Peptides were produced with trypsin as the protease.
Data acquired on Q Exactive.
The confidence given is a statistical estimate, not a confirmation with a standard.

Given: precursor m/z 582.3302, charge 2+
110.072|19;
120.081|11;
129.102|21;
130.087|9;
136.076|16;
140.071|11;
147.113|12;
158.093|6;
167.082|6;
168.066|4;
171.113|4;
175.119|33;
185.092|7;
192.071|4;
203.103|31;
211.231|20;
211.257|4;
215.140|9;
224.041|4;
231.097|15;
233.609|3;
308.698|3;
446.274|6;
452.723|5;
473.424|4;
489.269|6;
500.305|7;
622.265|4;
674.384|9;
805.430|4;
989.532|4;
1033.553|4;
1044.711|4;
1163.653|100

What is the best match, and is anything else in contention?
LGYRVESLAR, 99%

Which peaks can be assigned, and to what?
- Y immonium, 136.076
- y1-NH3, 158.093
- b2, 171.113
- y1, 175.119
- y4, 446.274
- y6, 674.384
- b7, 805.430
- b9, 989.532
- y9-NH3, 1033.553
- precursor, 1163.653

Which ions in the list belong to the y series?
y1, y4 and y6.

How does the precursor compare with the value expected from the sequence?
m/z (calc) = 582.3302; error = 0.0 ppm.